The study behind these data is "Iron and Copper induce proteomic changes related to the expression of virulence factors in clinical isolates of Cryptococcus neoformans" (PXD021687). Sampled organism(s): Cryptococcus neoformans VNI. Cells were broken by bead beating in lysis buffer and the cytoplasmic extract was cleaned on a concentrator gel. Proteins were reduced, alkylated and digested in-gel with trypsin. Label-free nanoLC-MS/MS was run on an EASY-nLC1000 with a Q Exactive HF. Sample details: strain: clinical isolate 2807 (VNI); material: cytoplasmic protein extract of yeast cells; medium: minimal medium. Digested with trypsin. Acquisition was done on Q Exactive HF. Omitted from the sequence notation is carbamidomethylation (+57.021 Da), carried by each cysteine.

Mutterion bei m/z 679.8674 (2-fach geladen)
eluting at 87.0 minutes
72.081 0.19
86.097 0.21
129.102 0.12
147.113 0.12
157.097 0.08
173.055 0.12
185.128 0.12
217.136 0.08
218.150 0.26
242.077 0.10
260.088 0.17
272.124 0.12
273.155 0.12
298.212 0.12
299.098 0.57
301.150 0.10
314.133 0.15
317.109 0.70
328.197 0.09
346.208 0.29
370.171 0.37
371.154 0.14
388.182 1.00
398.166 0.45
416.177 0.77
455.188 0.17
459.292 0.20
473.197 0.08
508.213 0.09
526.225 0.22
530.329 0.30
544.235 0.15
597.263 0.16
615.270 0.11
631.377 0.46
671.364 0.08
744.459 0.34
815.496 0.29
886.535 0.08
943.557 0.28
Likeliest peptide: DGSGVGAALTALQAK
Chance of being right: 99%
PTMs: none
Matched intensity: 87%
Cleavages seen: 13 of 14
Organism: Cryptococcus neoformans
Precursor neutral mass: 1357.720 Da
Marked peaks:
m/z 147.113: y1
m/z 218.150: y2
m/z 346.208: y3
m/z 459.292: y4
m/z 530.329: y5
m/z 631.377: y6
m/z 744.459: y7
m/z 815.496: y8
m/z 886.535: y9
m/z 943.557: y10
m/z 173.055: b2
m/z 260.088: b3
m/z 317.109: b4
m/z 416.177: b5
m/z 473.197: b6
m/z 544.235: b7
m/z 615.270: b8
m/z 129.102: y1-H2O
m/z 328.197: y3-H2O
m/z 242.077: b3-H2O
m/z 299.098: b4-H2O
m/z 398.166: b5-H2O
m/z 455.188: b6-H2O
m/z 526.225: b7-H2O
m/z 597.263: b8-H2O
m/z 388.182: a5
m/z 157.097: int GV
m/z 185.128: int AL
m/z 301.150: int GSGV
m/z 72.081: V immonium
m/z 86.097: L/I immonium